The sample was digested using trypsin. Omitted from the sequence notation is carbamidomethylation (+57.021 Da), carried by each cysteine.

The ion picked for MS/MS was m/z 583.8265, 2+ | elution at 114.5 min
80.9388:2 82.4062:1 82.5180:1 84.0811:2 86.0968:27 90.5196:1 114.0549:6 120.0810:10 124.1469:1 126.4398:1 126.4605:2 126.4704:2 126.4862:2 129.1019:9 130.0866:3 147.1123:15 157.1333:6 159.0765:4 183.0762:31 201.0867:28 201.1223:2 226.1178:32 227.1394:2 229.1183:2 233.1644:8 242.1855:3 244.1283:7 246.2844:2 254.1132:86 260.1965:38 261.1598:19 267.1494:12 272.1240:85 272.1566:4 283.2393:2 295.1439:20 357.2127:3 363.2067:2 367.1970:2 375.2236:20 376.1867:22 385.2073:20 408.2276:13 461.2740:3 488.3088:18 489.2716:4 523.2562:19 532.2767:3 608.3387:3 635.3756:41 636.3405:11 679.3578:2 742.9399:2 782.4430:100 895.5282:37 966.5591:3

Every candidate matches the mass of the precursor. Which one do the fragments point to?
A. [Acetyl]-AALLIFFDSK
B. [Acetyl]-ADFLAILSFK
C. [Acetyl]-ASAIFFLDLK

C, which is [Acetyl]-ASAIFFLDLK. Matches (b and y ions) = 2 for A, 2 for B and 13 for C.

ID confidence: confident
Ions assigned:
  782.4430 y6
  254.1132 b3-H2O
  272.1240 b3
  635.3756 y5
  260.1965 y2
  895.5282 y7
  183.0762 b2-H2O
  201.0867 b2
  86.0968 imm L/I
  376.1867 int FLD
  375.2236 y3
  385.2073 b4
  295.1439 int FF
  523.2562 int FFLD
  261.1598 int IF
  488.3088 y4
  147.1123 y1
  408.2276 int IFF
  267.1494 int FF-CO
  120.0810 imm F
  129.1019 y1-H2O
  233.1644 int IF-CO
  244.1283 a3
  114.0549 b1
  159.0765 int SA
  489.2716 int FLDL
  357.2127 y3-H2O
  532.2767 b5
  130.0866 y1-NH3
  966.5591 y8
  242.1855 y2-H2O
  201.1223 int LD-CO
  367.1970 b4-H2O
  229.1183 int LD
  84.0811 imm K-NH3